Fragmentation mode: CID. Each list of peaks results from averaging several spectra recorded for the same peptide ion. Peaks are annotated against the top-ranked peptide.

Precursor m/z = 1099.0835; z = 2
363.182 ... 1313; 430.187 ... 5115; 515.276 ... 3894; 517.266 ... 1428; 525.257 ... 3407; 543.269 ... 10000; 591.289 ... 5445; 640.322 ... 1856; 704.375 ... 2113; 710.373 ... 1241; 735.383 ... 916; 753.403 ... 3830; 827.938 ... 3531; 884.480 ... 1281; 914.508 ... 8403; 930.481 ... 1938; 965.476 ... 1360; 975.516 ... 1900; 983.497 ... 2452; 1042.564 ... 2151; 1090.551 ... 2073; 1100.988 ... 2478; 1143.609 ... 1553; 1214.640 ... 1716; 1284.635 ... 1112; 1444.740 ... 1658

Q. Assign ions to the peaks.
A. y_3 363.182 | b_4 430.187 | a_5 515.276 | b_5-H2O 525.257 | b_5 543.269 | y_5 591.289 | b_6 640.322 | y_6 704.375 | b_7 753.403 | y_15²⁺ 827.938 | y_16²⁺ 884.480 | y_8 914.508 | b_9-H2O 965.476 | b_9 983.497 | y_9 1042.564 | parent-NH3²⁺ 1090.551 | y_10 1143.609 | y_11 1214.640 | y_13 1444.740

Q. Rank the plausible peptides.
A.
#1 SINDLPITEATQPLIDLDTK 0.99